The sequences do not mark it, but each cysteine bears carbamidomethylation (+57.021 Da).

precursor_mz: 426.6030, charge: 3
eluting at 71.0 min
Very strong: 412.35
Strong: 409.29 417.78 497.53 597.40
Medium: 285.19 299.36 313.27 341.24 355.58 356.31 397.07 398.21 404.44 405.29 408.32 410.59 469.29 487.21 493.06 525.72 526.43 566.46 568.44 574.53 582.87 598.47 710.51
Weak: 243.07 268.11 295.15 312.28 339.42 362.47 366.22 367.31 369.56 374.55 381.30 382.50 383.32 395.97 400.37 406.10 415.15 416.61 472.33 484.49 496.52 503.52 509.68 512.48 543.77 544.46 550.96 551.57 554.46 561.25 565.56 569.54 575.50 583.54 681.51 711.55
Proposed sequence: (+43.01)-IKAIVLAEHLK - moderate, 65%; alternatively IK(+43.01)AIVLAEHLK - very weak, 25%
The fragments leave the site open.
Protein match: Guanylate kinase (gmk, O34328) | Organism: Bacillus subtilis | Precursor neutral mass: 1276.787 Da
Fragment matches for the first candidate: [(597.40, "y5"), (497.53, "y9^2"), (568.44, "b5"), (355.58, "y6^2"), (405.29, "y7^2"), (710.51, "y6"), (526.43, "y4"), (469.29, "b4"), (598.47, "y5 iso1"), (356.31, "b3"), (569.54, "b5 iso1"), (681.51, "b6"), (711.55, "y6 iso1")]

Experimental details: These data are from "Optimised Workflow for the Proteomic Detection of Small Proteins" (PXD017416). The sample originates from Bacillus subtilis subsp. subtilis str. 168. Experimental condition: strain: 168 trp+; material: cells; extract: Lys-C digest; method: LTQ Orbitrap Elite, CID. The data were collected using CID fragmentation. Fragments were measured at unit resolution, so match them within 0.5 m/z.